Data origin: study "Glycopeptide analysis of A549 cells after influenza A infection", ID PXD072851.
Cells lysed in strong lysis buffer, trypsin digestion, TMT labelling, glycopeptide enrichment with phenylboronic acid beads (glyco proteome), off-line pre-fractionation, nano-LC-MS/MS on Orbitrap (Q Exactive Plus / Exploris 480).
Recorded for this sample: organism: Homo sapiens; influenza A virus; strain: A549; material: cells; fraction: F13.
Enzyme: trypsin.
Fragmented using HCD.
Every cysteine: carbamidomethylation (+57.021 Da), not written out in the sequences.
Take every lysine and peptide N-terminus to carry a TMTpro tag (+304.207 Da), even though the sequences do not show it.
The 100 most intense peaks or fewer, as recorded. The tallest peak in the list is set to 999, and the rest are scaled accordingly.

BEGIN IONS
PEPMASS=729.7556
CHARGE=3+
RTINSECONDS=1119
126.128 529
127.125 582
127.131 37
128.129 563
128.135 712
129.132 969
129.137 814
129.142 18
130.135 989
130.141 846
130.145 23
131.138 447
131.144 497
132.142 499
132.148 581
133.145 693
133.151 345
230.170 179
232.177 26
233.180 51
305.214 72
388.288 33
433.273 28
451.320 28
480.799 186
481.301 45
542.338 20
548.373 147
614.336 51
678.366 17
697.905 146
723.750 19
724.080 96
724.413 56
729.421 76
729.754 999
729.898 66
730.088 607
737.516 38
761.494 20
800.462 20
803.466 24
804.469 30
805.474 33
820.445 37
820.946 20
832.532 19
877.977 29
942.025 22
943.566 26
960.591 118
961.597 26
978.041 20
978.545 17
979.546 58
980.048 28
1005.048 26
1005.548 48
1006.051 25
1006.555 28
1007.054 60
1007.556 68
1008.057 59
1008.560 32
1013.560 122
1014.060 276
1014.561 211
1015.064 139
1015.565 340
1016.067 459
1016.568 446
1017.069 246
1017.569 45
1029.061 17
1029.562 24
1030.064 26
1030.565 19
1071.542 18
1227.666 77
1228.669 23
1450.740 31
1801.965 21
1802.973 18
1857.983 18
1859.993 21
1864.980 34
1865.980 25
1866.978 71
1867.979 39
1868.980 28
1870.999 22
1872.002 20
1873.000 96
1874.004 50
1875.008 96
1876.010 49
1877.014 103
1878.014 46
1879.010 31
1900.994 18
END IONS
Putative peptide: KCNTDQAGRPK - 99%
Modifications: only the fixed ones
Share of listed intensity explained: 73%
Source protein: DNA replication licensing factor MCM5 (MCM5, P33992)
Protein positions: 196-206
Measured neutral mass: 2186.245 Da
Stretches of unproven order: C2-D5, G8-R9
Fragment ions: y1+ 451.320 | y2+ 548.373 | y4+ 761.494 | y5+ 832.532 | y6+ 960.591 | y6++ 480.799 | y10+ 1450.740 | b1+ 737.516 | b5+ 1227.666 | b5++ 614.336 | b6++ 678.366 | b9++ 820.445 | y6-NH3+ 943.566 | p-H2O+++ 723.750 | p-NH3+++ 724.080 | p+++ 729.754 | whole tag 305.214 | tag reporter 126.128 | tag reporter 127.125 | tag reporter 127.131 | tag reporter 128.129 | tag reporter 128.135 | tag reporter 129.132 | tag reporter 129.137 | tag reporter 129.142 | tag reporter 130.135 | tag reporter 130.141 | tag reporter 130.145 | tag reporter 131.138 | tag reporter 131.144 | tag reporter 132.142 | tag reporter 132.148 | tag reporter 133.145 | tag reporter 133.151 | y6++ 13C 481.301 | p-NH3+++ 13C 724.413 | p+++ 13C 730.088 | b9++ 13C 820.946 | y6+ 13C 961.597 | b5+ 13C 1228.669